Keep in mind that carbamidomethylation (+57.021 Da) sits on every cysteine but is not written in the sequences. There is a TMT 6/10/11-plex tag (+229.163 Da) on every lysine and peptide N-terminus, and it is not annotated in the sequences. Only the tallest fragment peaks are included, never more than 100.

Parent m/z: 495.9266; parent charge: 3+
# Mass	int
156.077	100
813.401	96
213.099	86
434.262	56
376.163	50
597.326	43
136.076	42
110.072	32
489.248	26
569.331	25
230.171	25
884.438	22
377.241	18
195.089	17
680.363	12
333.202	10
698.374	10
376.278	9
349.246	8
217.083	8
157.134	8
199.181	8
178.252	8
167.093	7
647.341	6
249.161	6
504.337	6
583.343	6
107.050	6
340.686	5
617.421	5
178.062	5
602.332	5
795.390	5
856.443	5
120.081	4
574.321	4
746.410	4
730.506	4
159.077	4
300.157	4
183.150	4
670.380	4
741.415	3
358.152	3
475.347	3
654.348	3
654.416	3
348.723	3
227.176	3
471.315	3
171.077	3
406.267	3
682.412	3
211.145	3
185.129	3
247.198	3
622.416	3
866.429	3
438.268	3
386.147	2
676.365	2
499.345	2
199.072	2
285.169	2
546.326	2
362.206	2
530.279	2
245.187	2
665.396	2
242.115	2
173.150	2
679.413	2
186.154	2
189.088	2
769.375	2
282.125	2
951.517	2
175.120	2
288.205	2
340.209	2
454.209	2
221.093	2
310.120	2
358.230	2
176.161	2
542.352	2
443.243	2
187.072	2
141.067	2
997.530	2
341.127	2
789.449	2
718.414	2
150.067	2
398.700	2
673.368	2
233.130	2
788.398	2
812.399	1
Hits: {"FGYTDAIIYGH": "confident"}
Calculated monoisotopic mass: 1484.7503 Da
Explained intensity: 79%
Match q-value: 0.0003
Protein match: D-lactate dehydrogenase (cytochrome) (Dhaf_3228, B8G1J4)
Residues: 452-462
Organism: Desulfitobacterium hafniense
Measured neutral mass: 1484.758 Da
Peptide ends: one end was not made by the enzyme
Order not fixed by the main ion series: none
Fragment assignments: 110.072 -> imm. H | 120.081 -> imm. F | 136.076 -> imm. Y | 156.077 -> y_1 | 157.134 -> internal AI-CO | 159.077 -> internal DA-CO | 185.129 -> internal AI | 187.072 -> internal DA | 189.088 -> internal TD-CO | 195.089 -> y_2-H2O | 199.072 -> internal TD-H2O | 199.181 -> internal II-CO | 213.099 -> y_2 | 217.083 -> internal TD | 221.093 -> internal GY | 227.176 -> internal II | 230.171 -> whole tag | 300.157 -> internal DAI | 349.246 -> a_1 | 358.152 -> y_3-H2O | 376.163 -> y_3 | 377.241 -> b_1 | 406.267 -> a_2 | 434.262 -> b_2 | 489.248 -> y_4 | 569.331 -> a_3 | 597.326 -> b_3 | 602.332 -> y_5 | 670.380 -> a_4 | 673.368 -> y_6 | 680.363 -> b_4-H2O | 698.374 -> b_4 | 788.398 -> y_7 | 795.390 -> b_5-H2O | 813.401 -> b_5 | 856.443 -> a_6 | 866.429 -> b_6-H2O | 884.438 -> b_6 | 997.530 -> b_7

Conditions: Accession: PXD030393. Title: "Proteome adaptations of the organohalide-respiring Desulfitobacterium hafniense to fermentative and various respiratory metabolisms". The analysed material came from Desulfitobacterium hafniense DCB-2. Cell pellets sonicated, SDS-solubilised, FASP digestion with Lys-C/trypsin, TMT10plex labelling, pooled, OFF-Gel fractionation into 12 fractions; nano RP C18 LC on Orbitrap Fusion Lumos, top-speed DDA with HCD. The sample: strain: DCB-2; material: cells; extract: OFF-Gel peptide fraction; fraction: 05. Cleaved with trypsin. Spectra were recorded on Orbitrap Fusion Lumos using HCD fragmentation.